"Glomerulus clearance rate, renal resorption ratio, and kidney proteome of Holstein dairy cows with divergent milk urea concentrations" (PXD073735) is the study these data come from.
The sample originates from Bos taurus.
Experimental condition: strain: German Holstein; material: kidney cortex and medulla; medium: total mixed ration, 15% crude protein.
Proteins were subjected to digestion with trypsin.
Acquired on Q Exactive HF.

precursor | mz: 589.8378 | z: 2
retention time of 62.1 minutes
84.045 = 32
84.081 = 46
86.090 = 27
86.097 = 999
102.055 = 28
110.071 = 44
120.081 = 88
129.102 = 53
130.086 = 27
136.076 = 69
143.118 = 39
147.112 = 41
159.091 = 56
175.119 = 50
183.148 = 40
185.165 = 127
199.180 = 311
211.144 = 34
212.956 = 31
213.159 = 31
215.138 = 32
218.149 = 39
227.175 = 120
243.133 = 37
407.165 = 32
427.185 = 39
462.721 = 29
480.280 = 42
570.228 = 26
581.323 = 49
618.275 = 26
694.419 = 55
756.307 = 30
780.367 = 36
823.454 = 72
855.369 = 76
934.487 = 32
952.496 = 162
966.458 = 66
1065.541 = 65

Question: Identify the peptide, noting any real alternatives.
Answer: ILEELTYVAK
Estimated confidence: high, 99%

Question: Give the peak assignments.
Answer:
mz,ion
84.05,imm(E-H2O)
84.08,imm(K-NH3)
86.10,imm(L/I)
102.06,imm(E)
129.10,y1-H2O
130.09,y1-NH3
136.08,imm(Y)
147.11,y1
199.18,a2
215.14,int LT
218.15,y2
227.18,b2
243.13,int LE
480.28,y4
581.32,y5
823.45,y7
934.49,y8-H2O
952.50,y8

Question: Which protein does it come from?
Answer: UDP-glucuronosyltransferase (LOC100140261, A0A3Q1M7T0), residues 96 to 105.

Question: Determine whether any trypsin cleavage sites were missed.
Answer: The peptide contains none.

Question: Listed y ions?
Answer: y1, y2, y4, y5, y7 and y8.

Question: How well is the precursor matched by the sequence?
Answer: Against the calculated m/z of 589.8370, the error is +1.4 ppm.